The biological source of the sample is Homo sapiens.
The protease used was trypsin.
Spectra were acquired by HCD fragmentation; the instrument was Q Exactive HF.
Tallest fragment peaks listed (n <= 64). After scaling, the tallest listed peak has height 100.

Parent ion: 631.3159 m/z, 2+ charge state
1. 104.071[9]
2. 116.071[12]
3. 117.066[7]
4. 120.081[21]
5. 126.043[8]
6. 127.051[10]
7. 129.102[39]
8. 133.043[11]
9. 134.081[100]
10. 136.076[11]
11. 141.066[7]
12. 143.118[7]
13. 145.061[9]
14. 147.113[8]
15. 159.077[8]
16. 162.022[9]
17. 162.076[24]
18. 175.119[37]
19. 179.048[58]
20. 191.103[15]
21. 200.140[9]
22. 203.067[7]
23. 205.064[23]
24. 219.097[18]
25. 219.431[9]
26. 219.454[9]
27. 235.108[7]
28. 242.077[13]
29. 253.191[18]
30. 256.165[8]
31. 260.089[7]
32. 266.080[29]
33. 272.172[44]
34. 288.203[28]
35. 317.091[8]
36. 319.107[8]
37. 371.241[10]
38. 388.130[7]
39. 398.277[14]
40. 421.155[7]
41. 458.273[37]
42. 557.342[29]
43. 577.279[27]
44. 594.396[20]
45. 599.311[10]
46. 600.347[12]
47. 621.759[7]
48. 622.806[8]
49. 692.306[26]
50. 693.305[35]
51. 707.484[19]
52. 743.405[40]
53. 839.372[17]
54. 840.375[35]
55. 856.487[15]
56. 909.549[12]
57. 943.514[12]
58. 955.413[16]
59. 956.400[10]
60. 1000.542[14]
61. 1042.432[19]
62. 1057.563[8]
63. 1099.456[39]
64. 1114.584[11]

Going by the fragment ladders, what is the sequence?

For precursor m/z 631.3159 and charge 2+: neutral mass 1260.617 Da.

y ions: C-terminus first, starting mass water plus a proton (19.018):
y1 175.119: +156.101 = R
y2 272.172: +97.053 = P
y3 371.241: +99.069 = V
y4 458.273: +87.032 = S
y5 557.342: +99.069 = V
y6 743.405: +186.063 = E(+57.02)
y7 856.487: +113.082 = L/I
y8 943.514: +87.027 = S
y9 1000.542: +57.028 = G
y10 1057.563: +57.021 = G
y11 1114.584: +57.021 = G
Mass difference, last y ion to MH+: 147.04 = M(+15.99)

Take a proton (1.007) as the start and read the b series from the N-terminus:
b2 205.064: +204.057 = maybe G + M(+15.99); order not shown
b 319.107: +114.043 = perhaps N, or G + G

For the matched peptide, M[+15.9949]GGGSIE[+57.0215]VSVPR, the calculated mass is 1260.613 Da. These steps cannot tell L from I.

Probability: 90%
Ion assignments: 175.119 y1, 272.172 y2, 371.241 y3, 458.273 y4, 557.342 y5, 743.405 y6, 856.487 y7, 943.514 y8, 1000.542 y9, 1057.563 y10, 1114.584 y11, 205.064 b2, 319.107 b4, 141.066 b2-64, 388.130 b5-18, 599.311 p-64^2+, 622.806 p-17^2+